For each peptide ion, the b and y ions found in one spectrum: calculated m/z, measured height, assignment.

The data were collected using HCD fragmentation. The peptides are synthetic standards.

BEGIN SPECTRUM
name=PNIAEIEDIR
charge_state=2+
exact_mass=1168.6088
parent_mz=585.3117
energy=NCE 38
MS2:
175.12   155 y_1, 212.10   878 b_2, 288.20   1000 y_2, 325.19   152 b_3, 396.22   30 b_4, 403.23   66 y_3, 525.27   26 b_5, 532.27   55 y_4, 638.35   4 b_6, 645.36   144 y_5,
774.40   177 y_6, 845.44   382 y_7, 882.42   3 b_8, 958.52   182 y_8, 1072.56   149 y_9
END SPECTRUM

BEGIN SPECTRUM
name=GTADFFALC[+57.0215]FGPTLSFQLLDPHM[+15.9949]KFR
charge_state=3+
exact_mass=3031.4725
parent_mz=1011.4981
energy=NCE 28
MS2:
159.08   83 b_2, 175.12   133 y_1, 345.14   191 b_4, 416.22   107 y_6++, 492.21   237 b_5, 597.32   68 y_4, 639.28   74 b_6, 710.31   107 b_7, 734.38   75 y_5, 823.40   73 b_8,
831.43   1000 y_6, 923.49   187 y_15++, 946.46   189 y_7, 952.00   470 y_16++, 1025.53   229 y_17++, 1059.54   175 y_8, 1105.55   256 y_18++, 1162.09   206 y_19++, 1172.62   134 y_9, 1197.61   246 y_20++,
1271.14   91 y_21++, 1300.68   80 y_10, 1447.75   102 y_11, 1534.78   100 y_12
END SPECTRUM

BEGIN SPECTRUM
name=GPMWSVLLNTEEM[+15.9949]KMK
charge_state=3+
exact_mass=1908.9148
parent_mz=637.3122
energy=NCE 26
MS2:
147.11   115 y_1, 155.08   274 b_2, 286.12   115 b_3, 472.20   103 b_4, 513.73   55 y_8++, 570.28   85 y_9++, 626.82   140 y_10++, 658.30   44 b_6, 676.35   90 y_11++, 719.87   992 y_12++,
811.37   48 y_6, 812.91   1000 y_13++, 878.43   567 y_14++, 912.42   108 y_7, 1026.46   111 y_8, 1139.54   79 y_9
END SPECTRUM

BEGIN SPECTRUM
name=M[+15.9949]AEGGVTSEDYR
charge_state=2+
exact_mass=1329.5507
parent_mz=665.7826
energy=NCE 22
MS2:
175.12   65 y_1, 219.08   1000 b_2, 338.18   504 y_2, 348.12   770 b_3, 385.67   3 y_6++, 405.14   149 b_4, 435.20   4 y_7++, 453.21   117 y_3, 462.17   125 b_5, 492.23   9 y_9++,
556.75   75 y_10++, 561.23   439 b_6, 582.25   132 y_4, 592.26   19 y_11++, 662.28   162 b_7, 669.28   392 y_5, 749.31   35 b_8, 770.33   890 y_6, 869.40   153 y_7, 878.36   29 b_9,
926.42   216 y_8, 983.44   822 y_9, 993.38   154 b_10, 1112.49   435 y_10, 1156.45   14 b_11, 1183.52   59 y_11
END SPECTRUM

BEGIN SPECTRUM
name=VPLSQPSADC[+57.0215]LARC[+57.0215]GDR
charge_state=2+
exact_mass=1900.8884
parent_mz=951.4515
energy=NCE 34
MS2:
175.12   1000 y_1, 197.13   389 b_2, 504.23   277 y_8++, 525.30   304 b_5, 689.30   623 y_12++, 796.85   341 y_14++, 895.45   237 b_9, 901.92   589 y_16++, 1007.45   233 y_8, 1727.78   482 b_16
END SPECTRUM

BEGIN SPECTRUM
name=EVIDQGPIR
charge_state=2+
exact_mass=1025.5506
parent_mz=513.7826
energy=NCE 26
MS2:
175.12   115 y_1, 229.12   478 b_2, 285.67   34 y_5++, 288.20   13 y_2, 342.20   40 b_3, 343.19   50 y_6++, 385.26   132 y_3, 399.73   284 y_7++, 442.28   673 y_4, 449.26   27 y_8++,
457.23   26 b_4, 570.34   392 y_5, 585.29   15 b_5, 642.31   9 b_6, 685.36   1000 y_6, 798.45   842 y_7, 897.52   13 y_8
END SPECTRUM

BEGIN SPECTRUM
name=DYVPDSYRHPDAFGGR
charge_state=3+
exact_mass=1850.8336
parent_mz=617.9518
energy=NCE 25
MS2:
279.10   288 b_2, 289.16   3 y_3, 360.18   48 y_7++, 378.17   69 b_3, 475.22   2 b_4, 507.27   26 y_5, 567.25   4 b_9++, 588.29   3 y_10++, 622.29   2 y_6, 631.80   58 y_11++,
689.32   29 y_12++, 719.35   12 y_7, 737.84   1000 y_13++, 787.38   80 y_14++, 1133.50   16 b_9
END SPECTRUM

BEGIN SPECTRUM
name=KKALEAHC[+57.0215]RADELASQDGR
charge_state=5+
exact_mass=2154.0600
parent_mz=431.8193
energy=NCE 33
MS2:
129.10   611 b_2++, 174.09   12 y_3++, 175.12   304 y_1, 232.14   1000 y_2, 238.12   25 y_4++, 257.20   59 b_2, 281.63   16 y_5++, 328.23   26 b_3, 347.17   909 y_3, 389.73   30 b_7++,
427.56   179 b_11+++, 441.32   24 b_4, 470.57   637 b_12+++, 475.23   191 y_4, 508.26   198 b_13+++, 529.24   14 y_14+++, 531.94   36 b_14+++, 547.80   20 b_9++, 562.26   123 y_5, 570.36   47 b_5,
583.32   33 b_10++, 633.30   15 y_6, 640.83   199 b_11++, 705.35   786 b_12++, 761.89   265 b_13++, 797.41   86 b_14++
END SPECTRUM

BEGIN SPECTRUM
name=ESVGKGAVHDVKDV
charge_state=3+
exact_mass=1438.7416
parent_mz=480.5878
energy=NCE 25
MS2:
118.09   151 y_1, 217.08   223 b_2, 233.11   263 y_2, 316.15   25 b_3, 356.68   603 y_6++, 361.21   185 y_3, 373.17   18 b_4, 406.22   62 y_7++, 433.23   183 b_9++, 441.74   21 y_8++,
460.28   187 y_4, 470.25   527 y_9++, 490.74   199 b_10++, 534.30   121 y_10++, 540.28   119 b_11++, 562.81   1000 y_11++, 575.30   385 y_5, 604.33   201 b_12++, 612.34   639 y_12++, 629.33   53 b_7,
655.86   194 y_13++, 661.84   824 b_13++, 712.36   139 y_6, 728.39   109 b_8, 939.49   32 y_9, 1079.55   17 b_11
END SPECTRUM

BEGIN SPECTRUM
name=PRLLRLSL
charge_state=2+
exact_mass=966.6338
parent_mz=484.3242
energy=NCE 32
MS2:
132.10   979 y_1, 219.13   458 y_2, 254.16   428 b_2, 318.72   530 b_5++, 367.25   99 b_3, 375.26   166 b_6++, 418.78   384 b_7++, 435.80   201 y_7++, 480.33   108 b_4, 601.40   349 y_5,
714.49   1000 y_6
END SPECTRUM

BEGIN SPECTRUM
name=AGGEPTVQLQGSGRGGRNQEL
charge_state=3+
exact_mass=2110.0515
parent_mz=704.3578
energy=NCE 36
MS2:
129.07   97 b_2, 186.09   198 b_3, 315.13   66 b_4, 412.18   5 b_5, 493.76   7 y_9++, 513.23   4 b_6, 537.28   11 y_10++, 565.79   65 y_11++, 612.30   12 b_7, 629.82   110 y_12++,
686.36   188 y_13++, 716.37   8 y_6, 750.39   334 y_14++, 773.39   36 y_7, 799.92   303 y_15++, 850.45   333 y_16++, 898.97   1000 y_17++, 963.49   8 y_18++, 992.00   39 y_19++, 1020.51   34 y_20++,
1258.62   6 y_12, 1499.77   4 y_14
END SPECTRUM

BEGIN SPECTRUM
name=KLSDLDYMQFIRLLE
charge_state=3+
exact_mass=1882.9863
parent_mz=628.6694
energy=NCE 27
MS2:
148.06   392 y_1, 242.19   23 b_2, 261.14   142 y_2, 322.21   16 y_5++, 329.22   11 b_3, 336.68   21 b_6++, 374.23   23 y_3, 395.74   80 y_6++, 418.21   70 b_7++, 444.25   39 b_4,
459.77   46 y_7++, 483.73   61 b_8++, 525.29   45 y_8++, 530.33   318 y_4, 547.76   96 b_9++, 557.33   66 b_5, 621.30   50 b_10++, 643.41   578 y_5, 664.34   6 y_10++, 672.36   434 b_6,
755.89   468 b_12++, 790.48   950 y_6, 812.43   782 b_13++, 835.42   1000 b_7, 868.97   370 b_14++, 918.54   501 y_7, 966.46   311 b_8, 1049.58   43 y_8, 1094.52   172 b_9, 1241.59   38 b_10
END SPECTRUM

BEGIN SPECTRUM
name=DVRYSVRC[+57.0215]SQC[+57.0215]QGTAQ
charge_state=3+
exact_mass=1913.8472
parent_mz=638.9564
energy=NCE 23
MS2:
147.08   506 y_1, 215.10   43 b_2, 218.11   200 y_2, 319.16   21 y_3, 376.18   25 y_4, 438.74   25 b_7++, 504.24   18 y_5, 562.27   18 b_9++, 626.30   172 b_10++, 706.31   112 b_11++,
770.34   201 b_12++, 798.85   185 b_13++, 849.38   577 b_14++, 850.88   50 y_14++, 884.90   1000 b_15++
END SPECTRUM